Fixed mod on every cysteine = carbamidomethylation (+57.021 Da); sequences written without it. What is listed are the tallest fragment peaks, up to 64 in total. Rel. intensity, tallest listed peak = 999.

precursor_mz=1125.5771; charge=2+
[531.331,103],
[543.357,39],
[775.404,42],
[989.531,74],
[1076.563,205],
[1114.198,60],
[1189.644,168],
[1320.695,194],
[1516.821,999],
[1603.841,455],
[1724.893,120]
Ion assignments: 531.331 y5, 775.404 y7, 989.531 y9, 1076.563 y10, 1189.644 y11, 1320.695 y12, 1516.821 y14, 1603.841 y15
Best match: LLM[Oxidation]DGTSPVMLSTLEDGTVVR - 90%
Modifications: oxidation on M3
Mass error: +5.0 ppm
Intensity explained: 91%
Cleavages seen: 8 of 20
Measured neutral mass: 2249.140 Da
Order taken from the database: L1-T6, P8-V9, T13-L14, E15-D16, G17-R21

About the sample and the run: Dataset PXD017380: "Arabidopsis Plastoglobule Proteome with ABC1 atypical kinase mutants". The sample was prepared from Arabidopsis thaliana. The sample: strain: Col-0; time: 2.5 weeks growth; medium: soil, 16 hour photoperiod. Proteolysis was carried out with trypsin. Recorded on Q Exactive.